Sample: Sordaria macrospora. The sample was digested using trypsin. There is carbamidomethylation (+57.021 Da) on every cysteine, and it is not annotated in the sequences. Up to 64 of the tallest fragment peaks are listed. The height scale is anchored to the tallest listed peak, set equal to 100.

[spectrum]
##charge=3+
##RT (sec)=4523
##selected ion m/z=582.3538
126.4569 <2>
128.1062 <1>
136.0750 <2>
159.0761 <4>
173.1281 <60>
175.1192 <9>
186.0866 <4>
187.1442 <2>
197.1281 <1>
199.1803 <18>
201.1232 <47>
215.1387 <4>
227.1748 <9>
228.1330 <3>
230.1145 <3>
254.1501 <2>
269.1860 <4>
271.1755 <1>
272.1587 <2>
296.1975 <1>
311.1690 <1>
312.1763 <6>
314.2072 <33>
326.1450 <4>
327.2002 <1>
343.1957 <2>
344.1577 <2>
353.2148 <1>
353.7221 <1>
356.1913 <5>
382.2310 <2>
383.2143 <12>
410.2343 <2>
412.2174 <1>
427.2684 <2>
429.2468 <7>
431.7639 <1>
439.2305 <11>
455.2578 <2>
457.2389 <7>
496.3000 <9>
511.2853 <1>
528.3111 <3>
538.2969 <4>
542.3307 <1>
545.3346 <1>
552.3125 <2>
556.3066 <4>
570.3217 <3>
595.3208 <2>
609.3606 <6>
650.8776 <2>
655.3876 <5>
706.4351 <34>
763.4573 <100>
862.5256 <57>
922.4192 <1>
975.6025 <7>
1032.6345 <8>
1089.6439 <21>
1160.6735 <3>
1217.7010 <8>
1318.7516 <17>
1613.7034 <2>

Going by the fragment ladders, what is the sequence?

The precursor at m/z 582.3538 with charge 3+ has a neutral mass of 1744.040 Da.

With water plus a proton (19.018) as the starting point, the y ladder from the C-terminus reads:
y1 175.1192: +156.1014 = R
y2 312.1763: +137.0571 = H
y3 383.2143: +71.0380 = A
y4 496.3000: +113.0857 = L/I
y6 706.4351: +210.1351 = possibly L/I + P
y7 763.4573: +57.0222 = G
y8 862.5256: +99.0683 = V
y9 975.6025: +113.0769 = L/I
y10 1032.6345: +57.0320 = G
y11 1089.6439: +57.0094 = G
y12 1160.6735: +71.0296 = A
y13 1217.7010: +57.0275 = G
y14 1318.7516: +101.0506 = T
Remaining mass between the last y ion and MH+: 426.30 = an unresolved gap

b ladder, read from the N-terminal end, beginning with a proton (1.007):
b2 201.1232: +200.1159 = possibly L/I + S, or T + V
b3 314.2072: +113.0840 = L/I

The complement of y 1318.7516 lies 113.10 from b 314.2072: L/I

Reading, N- to C-terminus: [200.1159 Da]LLTGAGGLVG[210.1351 Da]LAHR (unresolved stretches are given as masses). L is written for L/I.

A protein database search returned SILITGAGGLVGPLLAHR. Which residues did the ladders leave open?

SI accounts for the 200.1159 gap (calc. 200.116).
PL accounts for the 210.1351 gap (calc. 210.137).
The peptide's calculated mass is 1744.036 Da.

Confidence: 0.99
Assigned peaks:
mz,ion
159.0761,internal TG
173.1281,a2
175.1192,y1
186.0866,internal GAG
187.1442,internal IT-CO
197.1281,internal IT-H2O
199.1803,internal IL-CO
201.1232,b2
215.1387,internal IT
227.1748,internal IL
228.1330,internal GGL
230.1145,internal TGA
254.1501,internal VGP
272.1587,internal ITG
296.1975,b3-H2O
312.1763,y2
314.2072,b3
327.2002,internal GGLV
343.1957,internal ITGA
353.7221,y6++
382.2310,y7++
383.2143,y3
431.7639,y8++
496.3000,y4
545.3346,y11++
609.3606,y13++
650.8776,y14-H2O++
706.4351,y6
763.4573,y7
862.5256,y8
975.6025,y9
1032.6345,y10
1089.6439,y11
1160.6735,y12
1217.7010,y13
1318.7516,y14